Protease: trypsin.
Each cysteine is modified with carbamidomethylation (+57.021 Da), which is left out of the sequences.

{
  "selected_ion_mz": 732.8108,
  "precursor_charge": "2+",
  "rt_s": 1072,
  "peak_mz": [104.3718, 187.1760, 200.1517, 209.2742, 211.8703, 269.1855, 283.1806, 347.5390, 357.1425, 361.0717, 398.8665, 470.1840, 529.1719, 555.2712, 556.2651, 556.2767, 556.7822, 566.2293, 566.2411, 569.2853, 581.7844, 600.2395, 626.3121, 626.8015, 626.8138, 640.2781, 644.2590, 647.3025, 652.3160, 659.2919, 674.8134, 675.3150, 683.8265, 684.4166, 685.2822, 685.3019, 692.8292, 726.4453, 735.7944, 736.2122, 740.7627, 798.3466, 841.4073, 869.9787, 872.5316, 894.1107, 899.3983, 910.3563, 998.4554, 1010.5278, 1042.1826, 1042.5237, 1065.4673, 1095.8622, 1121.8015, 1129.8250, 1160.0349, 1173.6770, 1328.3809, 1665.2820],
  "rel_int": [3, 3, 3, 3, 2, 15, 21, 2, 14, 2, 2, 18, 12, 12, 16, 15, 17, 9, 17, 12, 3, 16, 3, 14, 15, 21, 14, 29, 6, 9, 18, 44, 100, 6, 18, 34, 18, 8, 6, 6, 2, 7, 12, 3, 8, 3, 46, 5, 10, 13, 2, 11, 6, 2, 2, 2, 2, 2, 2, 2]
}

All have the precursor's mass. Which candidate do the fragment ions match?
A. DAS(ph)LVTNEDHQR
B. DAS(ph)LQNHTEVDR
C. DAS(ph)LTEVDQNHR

Choose A, DAS(ph)LVTNEDHQR. Looking at matched b and y ions, we get 7 for A, 2 for B and 2 for C.

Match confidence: very high
Fragment assignments:
mz,ion
555.2712,y4
556.2767,y9^2
556.7822,y9^2 M+1
566.2293,b5
569.2853,b6-H3PO4
626.3121,y11-H3PO4^2
683.8265,prec-H3PO4^2
798.3466,y6
899.3983,y7
910.3563,b8
998.4554,y8